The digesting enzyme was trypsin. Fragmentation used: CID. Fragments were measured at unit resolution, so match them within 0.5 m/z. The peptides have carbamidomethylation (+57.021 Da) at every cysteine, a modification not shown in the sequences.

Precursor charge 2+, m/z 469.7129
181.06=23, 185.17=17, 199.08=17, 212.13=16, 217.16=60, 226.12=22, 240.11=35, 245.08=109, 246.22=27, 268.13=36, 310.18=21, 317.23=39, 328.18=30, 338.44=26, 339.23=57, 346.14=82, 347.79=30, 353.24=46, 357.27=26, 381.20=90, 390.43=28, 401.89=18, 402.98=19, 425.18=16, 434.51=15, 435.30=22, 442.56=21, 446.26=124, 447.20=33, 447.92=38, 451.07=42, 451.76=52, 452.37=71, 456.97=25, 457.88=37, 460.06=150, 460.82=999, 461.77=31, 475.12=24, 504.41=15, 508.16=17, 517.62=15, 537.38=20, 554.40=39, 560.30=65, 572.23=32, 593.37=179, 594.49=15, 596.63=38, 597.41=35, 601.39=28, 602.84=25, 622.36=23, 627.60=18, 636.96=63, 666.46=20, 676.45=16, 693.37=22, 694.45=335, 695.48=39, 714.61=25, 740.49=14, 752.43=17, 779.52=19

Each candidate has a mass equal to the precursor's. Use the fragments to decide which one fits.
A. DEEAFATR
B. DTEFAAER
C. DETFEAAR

Best fit: C
Matches (b and y ions) = 3 for A, 4 for B and 10 for C.

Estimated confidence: 98%
Peaks accounted for:
217.16	a2
245.08	b2
246.22	y2
317.23	y3
328.18	b3-H2O
346.14	b3
446.26	y4
447.20	y4 isotope
460.82	precursor-H2O^2
475.12	b4-H2O
593.37	y5
594.49	y5 isotope
622.36	b5
693.37	b6
694.45	y6
695.48	y6 isotope